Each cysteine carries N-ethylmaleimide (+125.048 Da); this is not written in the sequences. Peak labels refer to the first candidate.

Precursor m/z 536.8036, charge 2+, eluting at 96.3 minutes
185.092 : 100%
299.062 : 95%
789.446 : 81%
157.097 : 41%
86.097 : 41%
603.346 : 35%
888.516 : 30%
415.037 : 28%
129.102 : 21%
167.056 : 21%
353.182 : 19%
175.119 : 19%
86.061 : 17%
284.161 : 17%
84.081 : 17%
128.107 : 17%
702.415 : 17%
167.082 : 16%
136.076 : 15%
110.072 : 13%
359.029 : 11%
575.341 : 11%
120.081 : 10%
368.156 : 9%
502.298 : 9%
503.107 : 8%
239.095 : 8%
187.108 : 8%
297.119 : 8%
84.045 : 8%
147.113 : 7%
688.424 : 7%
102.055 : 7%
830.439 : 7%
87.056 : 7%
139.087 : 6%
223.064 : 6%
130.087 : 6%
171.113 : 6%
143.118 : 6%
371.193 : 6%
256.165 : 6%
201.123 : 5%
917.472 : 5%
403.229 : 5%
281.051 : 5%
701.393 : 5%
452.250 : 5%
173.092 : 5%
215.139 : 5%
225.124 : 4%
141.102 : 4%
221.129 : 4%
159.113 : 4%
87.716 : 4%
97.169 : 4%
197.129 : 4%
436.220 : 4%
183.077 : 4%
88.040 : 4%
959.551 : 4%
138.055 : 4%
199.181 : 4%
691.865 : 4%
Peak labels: 84.045 [Imm-E-H2O], 86.061 [a1], 102.055 [Imm-E], 143.118 [int(AV-CO)], 157.097 [a2], 159.113 [int(VS-CO)], 167.082 [b2-H2O], 171.113 [int(AV)], 175.119 [y1], 185.092 [b2], 187.108 [int(VS)], 201.123 [int(VT)], 256.165 [a3], 284.161 [b3], 353.182 [b4-H2O], 371.193 [b4], 403.229 [y3], 452.250 [b5-H2O], 502.298 [y4], 603.346 [y5], 702.415 [y6], 789.446 [y7], 888.516 [y8], 959.551 [y9]
Possible sequences:
#1 (+42.01)-AAVSVTVVER | strong, 85%
#2 none of these | very weak, 15%
Modified residues: acetylation on the N-terminus
Calculated mass: 1071.5924 Da
Mass error: +0.2 ppm
Explained intensity: 51%
Observed mass: 1071.593 Da

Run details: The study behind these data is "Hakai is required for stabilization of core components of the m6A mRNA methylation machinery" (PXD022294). The biological material was derived from Drosophila melanogaster. Sample details: strain: S2R+; material: cells; genotype: control knockdown (lacZ dsRNA). Digested with trypsin. Data were collected with HCD fragmentation on Q Exactive Plus.